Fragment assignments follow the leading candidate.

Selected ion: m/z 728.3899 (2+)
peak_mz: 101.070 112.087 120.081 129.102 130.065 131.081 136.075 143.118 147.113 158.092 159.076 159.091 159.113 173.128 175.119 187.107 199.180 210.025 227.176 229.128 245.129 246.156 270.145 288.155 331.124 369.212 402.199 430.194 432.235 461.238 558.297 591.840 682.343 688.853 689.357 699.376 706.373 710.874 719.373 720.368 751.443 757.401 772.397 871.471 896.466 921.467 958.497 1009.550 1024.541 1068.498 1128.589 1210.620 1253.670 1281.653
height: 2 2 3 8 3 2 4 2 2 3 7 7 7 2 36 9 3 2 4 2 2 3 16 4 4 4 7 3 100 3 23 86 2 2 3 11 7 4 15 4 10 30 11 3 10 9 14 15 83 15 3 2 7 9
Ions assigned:
ion	m/z
y1	175.119
y2	246.156
y3	432.235
y6	757.401
y10++	591.840
b2	159.076
b4	331.124
b5	430.194
b7	699.376
b10	1024.541
b11	1210.620
b12	1281.653
y1-NH3	158.092
y2-NH3	229.128
y7-NH3	896.466
y8-NH3	1009.550
a2	131.081
a5	402.199
a12	1253.670
Imm-R-NH3	112.087
Imm-W	159.091
Rank 1: GTDGVLRPLDWAR
Confidence: very strong
Other contenders: -
PTMs: none
Chemical formula: C64H102N20O19
Precursor mass error: +1.5 ppm
Matched intensity: 68%
Source protein: Ribonucleoside-diphosphate reductase (RAM_14635, A0A9R0U8C9)
Neutral mass: 1454.765 Da
Order not fixed by the main ion series: G1-T2, L6-R7, P8-D10

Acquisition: The analysed material came from Amycolatopsis mediterranei S699. Conditions of this sample: material: cells. The protein sample was treated with trypsin for digestion. Acquisition instrument: Q Exactive.